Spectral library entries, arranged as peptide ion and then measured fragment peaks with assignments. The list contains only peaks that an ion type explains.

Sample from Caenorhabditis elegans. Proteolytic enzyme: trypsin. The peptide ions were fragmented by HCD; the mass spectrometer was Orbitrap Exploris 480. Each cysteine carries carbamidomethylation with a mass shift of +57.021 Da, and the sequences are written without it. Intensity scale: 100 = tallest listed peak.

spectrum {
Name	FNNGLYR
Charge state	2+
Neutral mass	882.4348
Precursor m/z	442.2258
120.080 | 100 (F immonium); 136.075 | 7 (Y immonium); 158.091 | 4 (y1-NH3); 175.117 | 24 (y1); 245.090 | 4 (b2-NH3)
262.118 | 10 (b2); 321.154 | 5 (y2-NH3); 338.180 | 13 (y2); 451.268 | 4 (y3); 508.286 | 14 (y4)
605.301 | 5 (y5-NH3); 622.326 | 33 (y5); 719.348 | 12 (y6-NH3); 736.370 | 22 (y6)
}
Posterior probability: 99%

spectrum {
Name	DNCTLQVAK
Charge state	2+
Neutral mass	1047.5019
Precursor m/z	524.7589
129.101 | 31 (y1-H2O); 130.086 | 18 (y1-NH3); 133.042 | 17 (C(cam) immonium); 147.112 | 49 (y1); 201.123 | 8 (y2-NH3)
202.082 | 10 (a2); 212.066 | 12 (b2-H2O); 213.050 | 13 (b2-NH3); 215.137 | 5 (internal TL); 218.149 | 28 (y2)
230.076 | 22 (b2); 242.149 | 9 (internal LQ); 317.218 | 17 (y3); 341.216 | 100 (internal LQV); 390.105 | 6 (b3)
401.215 | 20 (y7-H2O++); 410.222 | 9 (y7++); 427.266 | 5 (y4-H2O); 428.248 | 7 (y4-NH3); 445.275 | 21 (y4)
516.245 | 17 (p-NH3++); 558.359 | 24 (y5); 659.404 | 26 (y6); 801.419 | 9 (y7-H2O); 802.408 | 32 (y7-NH3)
819.436 | 72 (y7)
}
Posterior probability: 99%

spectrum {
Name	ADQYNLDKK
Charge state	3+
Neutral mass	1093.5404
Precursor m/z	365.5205
129.102 | 100 (y1-H2O); 129.594 | 15 (y2-NH3++); 130.085 | 41 (y1-NH3); 136.075 | 72 (Y immonium); 147.112 | 63 (y1)
159.075 | 53 (a2); 187.070 | 54 (b2); 216.096 | 9 (internal DQ-CO); 244.092 | 68 (internal DQ); 275.207 | 93 (y2)
278.112 | 20 (internal YN); 300.669 | 10 (y5-NH3++); 372.219 | 10 (y3-H2O); 373.212 | 8 (y3-NH3); 390.232 | 42 (y3)
390.717 | 10 (y6++); 445.741 | 13 (y7-H2O++); 446.231 | 94 (y7-NH3++); 503.322 | 40 (y4); 506.222 | 11 (internal YNLD)
512.257 | 34 (y8++); 600.334 | 14 (y5-NH3); 617.365 | 57 (y5); 763.389 | 14 (y6-NH3); 780.421 | 73 (y6)
}
Posterior probability: 99%

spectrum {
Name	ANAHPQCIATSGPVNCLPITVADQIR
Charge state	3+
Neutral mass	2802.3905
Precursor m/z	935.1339
175.118 | 10 (y1); 275.078 | 7 (internal NC); 311.168 | 6 (internal PVN); 394.181 | 9 (b4); 416.256 | 6 (y3)
506.791 | 11 (y9++); 602.314 | 8 (y5); 701.403 | 6 (y6); 802.440 | 17 (y7); 839.867 | 10 (b16++)
892.411 | 8 (b8); 963.442 | 9 (b9); 1012.574 | 100 (y9); 1125.647 | 10 (y10); 1208.546 | 10 (b12)
1285.696 | 7 (y11); 1404.668 | 10 (b14); 1500.722 | 8 (b15-H2O)
}
Posterior probability: 99%

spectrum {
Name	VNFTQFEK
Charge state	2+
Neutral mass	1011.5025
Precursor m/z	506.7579
120.080 | 37 (F immonium); 129.102 | 100 (y1-H2O); 130.086 | 16 (y1-NH3); 147.112 | 37 (y1); 186.123 | 17 (a2)
197.092 | 22 (b2-NH3); 214.118 | 45 (b2); 377.181 | 12 (internal FTQ); 423.221 | 24 (y3); 534.256 | 11 (y4-NH3)
551.281 | 17 (y4); 652.326 | 36 (y5); 799.394 | 63 (y6); 896.410 | 23 (y7-NH3); 913.435 | 42 (y7)
}
Posterior probability: 99%

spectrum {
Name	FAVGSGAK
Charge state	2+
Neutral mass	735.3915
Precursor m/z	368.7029
120.080 | 100 (F immonium); 129.065 | 2 (internal GA); 129.102 | 7 (y1-H2O); 130.085 | 2 (y1-NH3); 143.117 | 2 (internal AV-CO)
147.112 | 6 (y1); 171.113 | 1 (internal AV); 184.071 | 2 (internal GSG-H2O); 191.117 | 38 (a2); 202.081 | 1 (internal GSG)
218.148 | 3 (y2); 219.112 | 21 (b2); 273.118 | 3 (internal GSGA); 275.170 | 4 (y3); 362.201 | 6 (y4)
401.212 | 2 (y5-H2O); 419.223 | 25 (y5); 500.280 | 2 (y6-H2O); 518.290 | 44 (y6); 589.327 | 29 (y7)
}
Posterior probability: 99%